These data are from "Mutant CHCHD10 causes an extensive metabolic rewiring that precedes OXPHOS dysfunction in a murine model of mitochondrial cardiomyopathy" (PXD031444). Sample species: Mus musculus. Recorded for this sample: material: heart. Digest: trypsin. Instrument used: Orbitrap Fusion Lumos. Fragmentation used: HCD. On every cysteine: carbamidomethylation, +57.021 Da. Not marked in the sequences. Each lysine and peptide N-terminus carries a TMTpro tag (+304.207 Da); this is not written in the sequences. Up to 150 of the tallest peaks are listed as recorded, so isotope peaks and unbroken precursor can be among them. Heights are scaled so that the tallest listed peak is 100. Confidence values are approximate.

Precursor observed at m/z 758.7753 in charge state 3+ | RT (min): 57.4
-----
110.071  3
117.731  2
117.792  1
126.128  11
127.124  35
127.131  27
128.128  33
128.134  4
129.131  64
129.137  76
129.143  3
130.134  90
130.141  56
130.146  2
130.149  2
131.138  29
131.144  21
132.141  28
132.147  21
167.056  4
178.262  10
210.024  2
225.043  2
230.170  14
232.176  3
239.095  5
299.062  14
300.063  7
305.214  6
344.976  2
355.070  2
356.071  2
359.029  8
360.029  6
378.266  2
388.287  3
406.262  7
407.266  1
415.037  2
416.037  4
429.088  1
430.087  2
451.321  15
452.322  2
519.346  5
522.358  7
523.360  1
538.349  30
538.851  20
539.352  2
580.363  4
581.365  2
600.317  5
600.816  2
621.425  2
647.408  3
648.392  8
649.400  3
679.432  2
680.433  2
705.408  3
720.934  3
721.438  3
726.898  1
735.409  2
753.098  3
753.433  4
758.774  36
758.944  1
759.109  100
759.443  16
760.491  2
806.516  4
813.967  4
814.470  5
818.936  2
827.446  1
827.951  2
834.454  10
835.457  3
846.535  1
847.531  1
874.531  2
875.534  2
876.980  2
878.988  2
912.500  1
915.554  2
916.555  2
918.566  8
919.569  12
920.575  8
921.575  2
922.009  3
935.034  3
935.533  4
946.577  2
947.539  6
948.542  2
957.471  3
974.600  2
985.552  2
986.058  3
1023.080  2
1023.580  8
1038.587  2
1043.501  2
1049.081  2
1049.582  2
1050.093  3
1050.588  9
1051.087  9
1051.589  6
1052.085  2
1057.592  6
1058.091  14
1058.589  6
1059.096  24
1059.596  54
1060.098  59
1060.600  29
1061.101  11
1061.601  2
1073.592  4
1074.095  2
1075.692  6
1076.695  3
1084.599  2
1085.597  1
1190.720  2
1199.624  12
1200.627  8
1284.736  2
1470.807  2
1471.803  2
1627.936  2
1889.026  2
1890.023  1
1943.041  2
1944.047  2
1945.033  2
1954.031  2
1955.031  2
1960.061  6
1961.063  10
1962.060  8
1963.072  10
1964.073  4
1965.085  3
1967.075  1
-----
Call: TLEGELHDLRGQVAK
Estimated confidence: almost certain, 99%
Mods: only the fixed ones | Chemical formula: C87[13C]14H170N24[15N]4O30 | Calculated monoisotopic mass: 2273.2989 Da | Share of listed intensity explained: 55% | Backbone bonds with an ion: 11 of 14 | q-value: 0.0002 | Protein: Prelamin-A/C (Lmna, P48678) | Protein's organism: Mus musculus | Precursor neutral mass: 2273.304 Da
Labelled peaks: 110.071: immonium H; 126.128: tag reporter; 127.124: tag reporter; 127.131: tag reporter; 128.128: tag reporter; 128.134: tag reporter; 129.131: tag reporter; 129.137: tag reporter; 129.143: tag reporter; 130.134: tag reporter; 130.141: tag reporter; 130.146: tag reporter; 131.138: tag reporter; 131.144: tag reporter; 132.141: tag reporter; 132.147: tag reporter; 305.214: whole tag; 378.266: a1; 406.262: b1; 407.266: b1 13C; 451.321: y1; 452.322: y1 13C; 519.346: b2; 522.358: y2; 523.360: y2 13C; 538.349: y7^2; 538.851: y7^2 13C; 539.352: y7^2 13C2; 600.317: b8^2; 600.816: b8^2 13C; 621.425: y3; 648.392: b3; 649.400: b3 13C; 705.408: b4; 720.934: y10^2; 721.438: y10^2 13C; 753.098: precursor-17^3; 753.433: precursor-17^3 13C; 758.774: precursor^3; 813.967: y12^2; 814.470: y12^2 13C; 818.936: b12-17^2; 827.446: b12^2; 827.951: b12^2 13C; 834.454: b5; 835.457: b5 13C; 876.980: b13^2; 912.500: b14^2; 935.034: y14^2; 935.533: y14^2 13C; 947.539: b6; 948.542: b6 13C; 1075.692: y7; 1076.695: y7 13C; 1084.599: b7; 1085.597: b7 13C; 1190.720: y8; 1199.624: b8; 1200.627: b8 13C